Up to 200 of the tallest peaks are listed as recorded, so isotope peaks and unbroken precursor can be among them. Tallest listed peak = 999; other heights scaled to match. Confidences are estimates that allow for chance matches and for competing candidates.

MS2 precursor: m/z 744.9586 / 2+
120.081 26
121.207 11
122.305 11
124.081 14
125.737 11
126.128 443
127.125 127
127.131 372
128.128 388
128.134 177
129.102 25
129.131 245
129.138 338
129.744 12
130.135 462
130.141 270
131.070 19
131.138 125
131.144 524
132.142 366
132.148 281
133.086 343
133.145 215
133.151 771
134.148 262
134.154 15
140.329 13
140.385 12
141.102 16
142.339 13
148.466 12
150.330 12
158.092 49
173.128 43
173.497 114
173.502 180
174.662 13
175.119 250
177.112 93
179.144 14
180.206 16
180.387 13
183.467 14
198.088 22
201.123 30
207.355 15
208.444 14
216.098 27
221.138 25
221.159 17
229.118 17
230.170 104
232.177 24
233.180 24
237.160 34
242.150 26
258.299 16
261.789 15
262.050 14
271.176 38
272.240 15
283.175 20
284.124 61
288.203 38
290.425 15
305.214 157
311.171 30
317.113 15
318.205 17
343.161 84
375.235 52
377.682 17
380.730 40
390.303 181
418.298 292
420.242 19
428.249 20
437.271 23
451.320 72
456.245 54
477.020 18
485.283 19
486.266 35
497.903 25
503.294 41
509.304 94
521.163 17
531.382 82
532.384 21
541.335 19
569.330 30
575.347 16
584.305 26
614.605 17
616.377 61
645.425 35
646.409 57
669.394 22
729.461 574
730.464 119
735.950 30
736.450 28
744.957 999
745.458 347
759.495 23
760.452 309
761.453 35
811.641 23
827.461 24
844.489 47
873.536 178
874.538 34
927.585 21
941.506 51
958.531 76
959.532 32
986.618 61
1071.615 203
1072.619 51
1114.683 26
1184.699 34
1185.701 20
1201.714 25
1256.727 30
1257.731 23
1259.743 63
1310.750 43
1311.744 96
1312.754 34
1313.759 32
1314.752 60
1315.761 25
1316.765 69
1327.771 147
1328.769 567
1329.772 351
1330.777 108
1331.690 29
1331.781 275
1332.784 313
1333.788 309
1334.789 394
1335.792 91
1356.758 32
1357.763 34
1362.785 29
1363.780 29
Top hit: (tmtpro)-IINDLLQSLR, almost certain
Mods: a TMTpro tag on the N-terminus | Monoisotopic mass: 1487.8996 Da | Precursor mass error: +2.0 ppm | Intensity explained: 65% | Backbone bonds with an ion: 9 of 9 | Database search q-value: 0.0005 | From protein: Far upstream element-binding protein 2 (Khsrp, Q99PF5) | Residues whose order the peaks leave open: none
Ions assigned: y1+ = 175.119; y2+ = 288.203; y3+ = 375.235; y4+ = 503.294; y5+ = 616.377; y6+ = 729.461; y7+ = 844.489; y8+ = 958.531; y9+ = 1071.615; b1+ = 418.298; b2+ = 531.382; b3+ = 645.425; b4+ = 760.452; b5+ = 873.536; b6+ = 986.618; b7+ = 1114.683; b8+ = 1201.714; y1-NH3+ = 158.092; y2-NH3+ = 271.176; y4-H2O+ = 485.283; y4-NH3+ = 486.266; y7-NH3+ = 827.461; y8-NH3+ = 941.506; a1+ = 390.303; parent-H2O++ = 735.950; parent++ = 744.957; int. IND = 343.161; int. INDL = 456.245; cleaved tag = 305.214; tag reporter = 126.128; tag reporter = 127.125; tag reporter = 127.131; tag reporter = 128.128; tag reporter = 128.134; tag reporter = 129.131; tag reporter = 129.138; tag reporter = 130.135; tag reporter = 130.141; tag reporter = 131.138; tag reporter = 131.144; tag reporter = 132.142; tag reporter = 132.148; tag reporter = 133.145; tag reporter = 133.151; tag reporter = 134.148; tag reporter = 134.154; b2+ isotope = 532.384; y6+ isotope = 730.464; parent-H2O++ isotope = 736.450; parent++ isotope = 745.458; b4+ isotope = 761.453; b5+ isotope = 874.538; y8+ isotope = 959.532; y9+ isotope = 1072.619

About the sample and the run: Sample from Rattus norvegicus. Sample details: material: whole brain. Cleavage enzyme: trypsin. The measurements used Orbitrap Fusion as the mass spectrometer and HCD for fragmentation.